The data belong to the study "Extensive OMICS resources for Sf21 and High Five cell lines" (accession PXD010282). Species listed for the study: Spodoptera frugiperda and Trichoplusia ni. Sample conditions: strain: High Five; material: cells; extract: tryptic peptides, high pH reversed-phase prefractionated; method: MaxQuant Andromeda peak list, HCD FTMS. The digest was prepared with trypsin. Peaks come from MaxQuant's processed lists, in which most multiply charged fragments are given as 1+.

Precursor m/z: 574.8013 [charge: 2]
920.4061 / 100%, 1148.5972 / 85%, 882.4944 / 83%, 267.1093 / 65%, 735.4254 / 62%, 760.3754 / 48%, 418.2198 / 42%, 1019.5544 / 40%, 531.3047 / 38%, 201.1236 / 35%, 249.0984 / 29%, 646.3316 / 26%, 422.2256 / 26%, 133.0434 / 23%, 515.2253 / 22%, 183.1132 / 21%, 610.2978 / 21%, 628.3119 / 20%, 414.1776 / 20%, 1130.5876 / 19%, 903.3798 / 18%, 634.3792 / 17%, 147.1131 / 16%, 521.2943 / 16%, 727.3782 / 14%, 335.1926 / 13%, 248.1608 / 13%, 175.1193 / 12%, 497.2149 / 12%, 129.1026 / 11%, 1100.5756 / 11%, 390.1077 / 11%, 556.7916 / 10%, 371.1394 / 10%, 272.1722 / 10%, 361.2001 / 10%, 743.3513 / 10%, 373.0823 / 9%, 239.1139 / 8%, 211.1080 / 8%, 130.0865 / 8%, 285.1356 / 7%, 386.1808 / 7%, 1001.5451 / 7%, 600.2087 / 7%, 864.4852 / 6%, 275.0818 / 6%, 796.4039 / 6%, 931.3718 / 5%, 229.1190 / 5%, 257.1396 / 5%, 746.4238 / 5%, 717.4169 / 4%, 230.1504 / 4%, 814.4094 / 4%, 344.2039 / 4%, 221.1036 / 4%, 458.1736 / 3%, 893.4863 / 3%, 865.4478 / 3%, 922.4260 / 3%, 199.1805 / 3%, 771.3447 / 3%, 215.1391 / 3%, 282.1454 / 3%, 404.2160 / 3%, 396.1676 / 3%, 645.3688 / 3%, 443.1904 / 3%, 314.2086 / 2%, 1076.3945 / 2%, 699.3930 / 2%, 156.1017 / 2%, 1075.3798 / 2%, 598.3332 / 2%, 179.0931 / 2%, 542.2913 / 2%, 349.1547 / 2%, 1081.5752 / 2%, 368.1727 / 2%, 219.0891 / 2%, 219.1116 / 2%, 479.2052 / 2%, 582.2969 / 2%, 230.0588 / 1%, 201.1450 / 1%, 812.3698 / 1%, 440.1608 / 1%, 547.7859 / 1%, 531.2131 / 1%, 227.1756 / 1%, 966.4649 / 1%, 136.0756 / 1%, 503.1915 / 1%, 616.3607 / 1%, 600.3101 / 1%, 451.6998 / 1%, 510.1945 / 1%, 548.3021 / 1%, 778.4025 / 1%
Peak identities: 147.11 y_1 | 248.16 y_2 | 335.19 y_3 | 422.23 y_4 | 521.29 y_5 | 634.38 y_6 | 735.43 y_7 | 882.49 y_8 | 1019.55 y_9 | 267.11 b_2 | 414.18 b_3 | 515.23 b_4 | 628.31 b_5 | 727.38 b_6 | 814.41 b_7 | 129.10 y_1-H2O | 130.09 y_1-NH3 | 230.15 y_2-H2O | 404.22 y_4-H2O | 717.42 y_7-H2O | 864.49 y_8-H2O | 1001.55 y_9-H2O | 249.10 b_2-H2O | 396.17 b_3-H2O | 497.21 b_4-H2O | 610.30 b_5-H2O | 796.40 b_7-H2O | 239.11 a_2 | 386.18 a_3 | 1148.60 p | 215.14 int TL | 257.14 int HF-CO | 285.14 int HF | 314.21 int TLV
First choice: (+42.01)-SHFTLVSSTK
Estimated confidence: 99%
Mods: acetylation on the N-terminus; Theoretical neutral mass: 1147.5873 Da; Mass error: +0.6 ppm; Bonds covered: 9 of 9; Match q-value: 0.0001; Protein match: Uncharacterized protein C05D11.1-like (LOC113501061, A0A7E5WAX2); Protein positions: 2-11; Taxon: Trichoplusia ni; Neutral mass: 1147.588 Da; Residues the ladder does not order: none